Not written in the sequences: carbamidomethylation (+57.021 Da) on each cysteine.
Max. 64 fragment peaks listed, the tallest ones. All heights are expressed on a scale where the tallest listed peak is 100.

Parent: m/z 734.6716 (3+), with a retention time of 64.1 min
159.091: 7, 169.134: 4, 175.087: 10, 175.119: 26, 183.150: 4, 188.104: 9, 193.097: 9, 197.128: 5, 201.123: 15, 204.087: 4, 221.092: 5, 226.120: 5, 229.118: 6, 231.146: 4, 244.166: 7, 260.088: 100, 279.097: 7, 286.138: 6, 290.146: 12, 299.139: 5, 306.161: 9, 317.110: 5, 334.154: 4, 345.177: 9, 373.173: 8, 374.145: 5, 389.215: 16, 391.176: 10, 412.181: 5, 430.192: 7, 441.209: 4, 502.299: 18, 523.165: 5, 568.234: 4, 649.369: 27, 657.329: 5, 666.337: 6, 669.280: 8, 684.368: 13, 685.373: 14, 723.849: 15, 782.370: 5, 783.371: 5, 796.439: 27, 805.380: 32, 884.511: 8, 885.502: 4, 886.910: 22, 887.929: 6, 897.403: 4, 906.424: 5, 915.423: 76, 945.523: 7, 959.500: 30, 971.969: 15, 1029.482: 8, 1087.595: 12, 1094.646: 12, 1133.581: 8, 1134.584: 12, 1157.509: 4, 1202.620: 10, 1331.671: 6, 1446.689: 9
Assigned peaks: 175.119 y1 +R, 290.146 y2 +D, 389.215 y3 +V, 502.299 y4 +I, 649.369 y5 +F, 796.439 y6 +F, 959.500 y7 +Y, 1087.595 y8 +K, 1202.620 y9 +D, 1331.671 y10 +E, 666.337 y10++, 1446.689 y11 +D, 723.849 y11++, 805.380 y12++ +Y, 886.910 y13++ +Y, 915.423 y14++ +G, 971.969 y15++ +L, 1029.482 y16++ +D, 260.088 b3 +SGD, 373.173 b4 +L, 430.192 b5 +G, 657.329 y10-H2O++, 906.424 y14-H2O++, 412.181 b5-H2O, 345.177 a4, 193.097 int(GY-CO), 201.123 int(DL-CO), 221.092 int(GY), 229.118 int(DL), 279.097 int(YD), 286.138 int(GDL), 523.165 int(YDED)
Interpretation: SGDLGYYDEDKYFFIVDR
Certainty: confident
PTMs: none | Theoretical neutral mass: 2200.9953 Da | Intensity explained: 72% | Cleavages seen: 16 of 17 | From protein: Firefly luciferase (PSYICH_LOCUS4076, A0A9P0CQJ3) | Residues: 423-440 | Taxon: Psylliodes chrysocephalus | Measured neutral mass: 2200.993 Da | Order taken from the database: S1-G2

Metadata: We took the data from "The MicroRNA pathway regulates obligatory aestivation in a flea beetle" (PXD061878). The material is from Psylliodes chrysocephalus. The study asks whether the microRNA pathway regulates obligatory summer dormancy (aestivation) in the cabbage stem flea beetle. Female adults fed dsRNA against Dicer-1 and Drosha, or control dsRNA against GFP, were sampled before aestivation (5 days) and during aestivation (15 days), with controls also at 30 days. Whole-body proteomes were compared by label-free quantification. The digesting enzyme was trypsin. Data were collected with HCD fragmentation on Q Exactive.